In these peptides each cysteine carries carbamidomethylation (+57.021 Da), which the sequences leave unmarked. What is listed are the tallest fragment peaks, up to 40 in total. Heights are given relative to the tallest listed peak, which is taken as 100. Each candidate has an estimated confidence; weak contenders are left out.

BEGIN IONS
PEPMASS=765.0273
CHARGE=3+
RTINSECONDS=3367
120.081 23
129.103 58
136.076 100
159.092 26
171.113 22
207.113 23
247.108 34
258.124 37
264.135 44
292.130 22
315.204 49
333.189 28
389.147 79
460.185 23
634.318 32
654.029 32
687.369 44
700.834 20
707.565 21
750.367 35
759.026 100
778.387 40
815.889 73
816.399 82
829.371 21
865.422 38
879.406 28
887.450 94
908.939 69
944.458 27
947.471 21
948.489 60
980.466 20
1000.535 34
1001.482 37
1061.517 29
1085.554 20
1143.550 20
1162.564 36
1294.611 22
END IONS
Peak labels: 778.39 = y8+, 948.49 = y10+ +GI, 1085.55 = y11+ +H, 700.83 = y14++ +DEA, 750.37 = y15++ +V, 815.89 = y16++ +M, 865.42 = y17++ +V, 908.94 = y18++ +S, 944.46 = y19++ +A, 1001.48 = y20++ +N, 292.13 = b2+ +QY, 634.32 = y13-H2O++, 389.15 = b3-NH3+, 460.19 = b4-NH3+, 264.14 = a2+, 759.03 = prec-H2O+++, 171.11 = int. GI, 120.08 = F immonium, 136.08 = Y immonium
Top candidate: QYNASVMVDEAHGIGVFGEGGR (high)
Molecular formula: C98H149N29O33S
Calculated mass: 2292.0593 Da
Precursor mass error: +0.3 ppm
Matched intensity: 53%
Cleavages seen: 10 of 21
Neutral mass: 2292.060 Da

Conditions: Proteomic stable isotope probing was used to identify active members of mouse cecal microbiota that assimilate carbon from glucose. Cecal microbiota were incubated anaerobically in deoxygenated M9 medium with 100% U-13C glucose, and proteins were analysed by metaproteomics to measure 13C incorporation. Recorded for this sample: organism: mouse cecal microbiota; treatment: 100% U-13C glucose labelling; medium: deoxygenated M9 medium with 0.3 g/L sodium thioglycolate; setting: anaerobic incubation. Peptides were generated by digestion with trypsin. Peptides were fragmented with HCD and the spectra were recorded on Orbitrap Fusion Lumos.